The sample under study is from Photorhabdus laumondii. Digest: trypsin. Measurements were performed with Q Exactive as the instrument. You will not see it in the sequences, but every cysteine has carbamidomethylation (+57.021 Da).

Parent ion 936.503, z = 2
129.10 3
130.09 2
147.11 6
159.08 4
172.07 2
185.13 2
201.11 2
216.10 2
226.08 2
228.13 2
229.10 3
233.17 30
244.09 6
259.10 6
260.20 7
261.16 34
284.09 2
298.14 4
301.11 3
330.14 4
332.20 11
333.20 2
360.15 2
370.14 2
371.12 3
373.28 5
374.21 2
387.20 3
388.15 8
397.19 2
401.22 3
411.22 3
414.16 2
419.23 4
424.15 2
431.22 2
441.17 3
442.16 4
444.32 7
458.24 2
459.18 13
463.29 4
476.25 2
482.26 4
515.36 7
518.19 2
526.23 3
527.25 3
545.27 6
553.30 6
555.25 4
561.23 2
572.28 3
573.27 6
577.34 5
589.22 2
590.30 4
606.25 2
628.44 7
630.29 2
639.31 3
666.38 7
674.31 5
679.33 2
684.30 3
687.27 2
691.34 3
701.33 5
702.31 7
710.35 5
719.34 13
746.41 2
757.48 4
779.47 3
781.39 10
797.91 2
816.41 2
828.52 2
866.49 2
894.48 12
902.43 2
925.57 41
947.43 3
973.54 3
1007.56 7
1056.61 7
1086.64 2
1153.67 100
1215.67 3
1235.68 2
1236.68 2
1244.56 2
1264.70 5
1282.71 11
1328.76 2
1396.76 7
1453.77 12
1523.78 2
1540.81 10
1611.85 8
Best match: FLASGNEPMPAELAALLK
Chance of being right: 0.99
Also possible: none
Chemical formula: C85H138N20O25S | Matched intensity: 76% | Cleavages seen: 16 of 17 | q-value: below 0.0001 | Source protein: Membrane-targeted effector domain-containing toxin (GPY51_03725, A0A6L9JFH8) | Protein positions: 394-411
Assignments:
147.11	y1
260.20	y2
373.28	y3
444.32	y4
515.36	y5
628.44	y6
757.48	y7
828.52	y8
925.57	y9
463.29	y9^2
1056.61	y10
1153.67	y11
577.34	y11^2
1282.71	y12
1396.76	y13
1453.77	y14
1540.81	y15
1611.85	y16
261.16	b2
332.20	b3
419.23	b4
476.25	b5
590.30	b6
719.34	b7
947.43	b9
1244.56	b12
129.10	y1-H2O
130.09	y1-NH3
1264.70	y12-H2O
1523.78	y15-NH3
797.91	y16-NH3^2
401.22	b4-H2O
458.24	b5-H2O
573.27	b6-NH3
701.33	b7-H2O
702.31	b7-NH3
233.17	a2
691.34	a7
159.08	int. AS
172.07	int. GN
185.13	int. LA
201.11	int. PM-CO
216.10	int. ASG
226.08	int. NE-H2O
229.10	int. PM
244.09	int. NE
259.10	int. SGN
298.14	int. PAE
301.11	int. GNE
330.14	int. ASGN
388.15	int. SGNE
397.19	int. PMPA
411.22	int. PAEL
482.26	int. PAELA
526.23	int. PMPAE
553.30	int. PAELAA
639.31	int. PMPAEL
333.20	b3 isotope